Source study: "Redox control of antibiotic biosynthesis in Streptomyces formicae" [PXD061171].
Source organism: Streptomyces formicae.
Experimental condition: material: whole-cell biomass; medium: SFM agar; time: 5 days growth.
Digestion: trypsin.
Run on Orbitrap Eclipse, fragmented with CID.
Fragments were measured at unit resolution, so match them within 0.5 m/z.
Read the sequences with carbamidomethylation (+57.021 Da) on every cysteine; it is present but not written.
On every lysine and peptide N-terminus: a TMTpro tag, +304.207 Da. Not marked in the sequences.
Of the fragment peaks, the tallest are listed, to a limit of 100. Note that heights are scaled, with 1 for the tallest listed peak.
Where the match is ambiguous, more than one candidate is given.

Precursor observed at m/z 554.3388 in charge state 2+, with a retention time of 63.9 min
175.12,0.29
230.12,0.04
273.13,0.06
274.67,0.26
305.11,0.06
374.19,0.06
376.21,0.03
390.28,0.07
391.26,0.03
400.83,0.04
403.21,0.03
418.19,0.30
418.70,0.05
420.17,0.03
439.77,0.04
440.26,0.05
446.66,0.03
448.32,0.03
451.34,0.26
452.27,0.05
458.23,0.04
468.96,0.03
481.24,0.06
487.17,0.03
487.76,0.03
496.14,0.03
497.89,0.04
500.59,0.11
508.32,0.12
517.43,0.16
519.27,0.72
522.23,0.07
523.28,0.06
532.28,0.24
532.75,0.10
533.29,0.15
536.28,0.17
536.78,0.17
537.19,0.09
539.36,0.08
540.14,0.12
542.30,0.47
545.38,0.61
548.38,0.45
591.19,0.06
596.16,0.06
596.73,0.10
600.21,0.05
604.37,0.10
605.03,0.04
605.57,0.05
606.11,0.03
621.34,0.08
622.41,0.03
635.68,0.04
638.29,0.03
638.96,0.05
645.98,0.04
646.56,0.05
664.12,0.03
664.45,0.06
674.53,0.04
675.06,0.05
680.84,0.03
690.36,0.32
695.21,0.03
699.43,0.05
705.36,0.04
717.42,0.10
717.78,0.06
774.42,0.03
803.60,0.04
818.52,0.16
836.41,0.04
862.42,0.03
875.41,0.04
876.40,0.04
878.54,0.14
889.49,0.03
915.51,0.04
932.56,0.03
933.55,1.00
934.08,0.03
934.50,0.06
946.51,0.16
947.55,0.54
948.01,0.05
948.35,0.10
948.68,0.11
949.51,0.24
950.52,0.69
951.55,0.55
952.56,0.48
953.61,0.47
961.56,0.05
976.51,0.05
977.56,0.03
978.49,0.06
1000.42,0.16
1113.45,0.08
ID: IVSLTDR (0.99)
Mods: only the fixed ones; Elemental formula: C42[13C]7H87N11[15N]2O15; Precursor error: +0.9 ppm; Explained intensity: 25%; Backbone bonds with an ion: 6 of 6; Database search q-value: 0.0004
Matched peaks:
  175.12 y1
  273.13 y2-NH3
  374.19 y3-NH3
  390.28 a1
  418.19 b1
  517.43 b2
  545.38 precursor-H2O^2
  604.37 b3
  690.36 y6
  699.43 b4-H2O
  717.42 b4
  818.52 b5
  915.51 b6-H2O
  933.55 b6